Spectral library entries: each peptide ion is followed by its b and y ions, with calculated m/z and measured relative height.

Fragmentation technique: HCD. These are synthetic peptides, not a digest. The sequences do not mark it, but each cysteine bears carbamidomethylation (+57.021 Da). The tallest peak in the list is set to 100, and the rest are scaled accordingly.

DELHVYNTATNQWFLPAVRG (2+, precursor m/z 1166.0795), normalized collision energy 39
232.140 5 y2
245.077 26 b2
331.209 3 y3
358.161 4 b3
402.246 3 y4
495.220 100 b4
499.299 47 y5
594.288 28 b5
612.383 12 y6
757.352 6 b6
759.451 10 y7
871.394 2 b7
945.531 8 y8
972.442 2 b8
1073.589 4 y9
1187.632 4 y10
1288.680 5 y11
1359.717 5 y12
1460.765 2 y13
1574.807 1 y14

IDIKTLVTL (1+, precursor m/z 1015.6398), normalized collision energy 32
229.118 22 b2
233.150 7 y2
332.218 4 y3
342.202 31 b3
470.297 44 b4
571.345 100 b5
674.445 19 y6
684.429 72 b6
783.497 75 b7
787.529 20 y7
884.545 17 b8
902.556 3 y8

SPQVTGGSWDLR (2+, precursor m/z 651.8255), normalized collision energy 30
175.119 5 y1
185.092 10 b2
288.203 37 y2
313.151 19 b3
403.230 3 y3
412.219 17 b4
446.220 2 y8++
513.267 5 b5
559.783 1 y10++
589.309 2 y4
608.309 15 y11++
676.341 4 y5
733.363 11 y6
790.384 44 y7
891.432 100 y8
990.500 44 y9
1015.448 3 b10
1118.559 17 y10

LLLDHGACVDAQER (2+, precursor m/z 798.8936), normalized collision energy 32
175.119 13 y1
227.175 30 b2
304.162 2 y2
340.259 1 b3
432.220 1 y3
455.286 2 b4
503.257 45 y4
547.769 1 b10++
571.754 64 y10++
592.345 14 b5
618.284 13 y5
629.267 24 y11++
649.367 7 b6
685.810 31 y12++
717.353 9 y6
720.404 6 b7
742.352 16 y13++
877.383 25 y7
880.435 4 b8
948.420 27 y8
979.503 2 b9
1005.442 100 y9
1094.530 11 b10
1142.501 35 y10
1165.567 2 b11
1257.528 24 y11
1293.626 2 b12
1370.612 10 y12
1422.668 2 b13

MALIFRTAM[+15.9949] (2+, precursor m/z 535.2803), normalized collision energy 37
166.053 15 y1
203.085 100 b2
237.090 3 y2
316.169 38 b3
338.138 3 y3
377.699 2 y6++
429.253 1 b4
494.239 13 y4
641.308 100 y5
732.423 2 b6
754.392 65 y6
833.470 2 b7
867.476 34 y7
904.507 1 b8
938.513 22 y8

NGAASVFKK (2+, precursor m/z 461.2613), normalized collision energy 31
147.113 28 y1
172.072 52 b2
243.109 50 b3
275.208 21 y2
314.146 5 b4
340.211 6 y6++
375.729 5 y7++
404.240 27 y8++
422.276 26 y3
521.345 13 y4
608.377 54 y5
679.414 100 y6
750.451 36 y7
807.472 37 y8

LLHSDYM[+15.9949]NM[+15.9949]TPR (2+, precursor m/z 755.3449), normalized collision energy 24
175.119 1 y1
227.175 1 b2
272.172 5 y2
364.234 24 b3
373.219 3 y3
451.266 5 b4
520.255 1 y4
566.293 6 b5
634.298 3 y5
642.261 100 y10++
698.803 10 y11++
729.357 3 b6
781.333 3 y6
876.392 2 b7
944.396 6 y7
990.435 1 b8
1059.423 6 y8
1137.470 1 b9
1146.455 20 y9
1238.518 2 b10
1283.514 3 y10

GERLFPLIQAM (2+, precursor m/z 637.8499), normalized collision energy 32
150.058 36 y1
221.095 25 y2
350.692 19 b6++
407.235 24 b7++
463.777 16 b8++
603.325 31 b5
813.462 100 b7
926.546 72 b8
1054.604 43 b9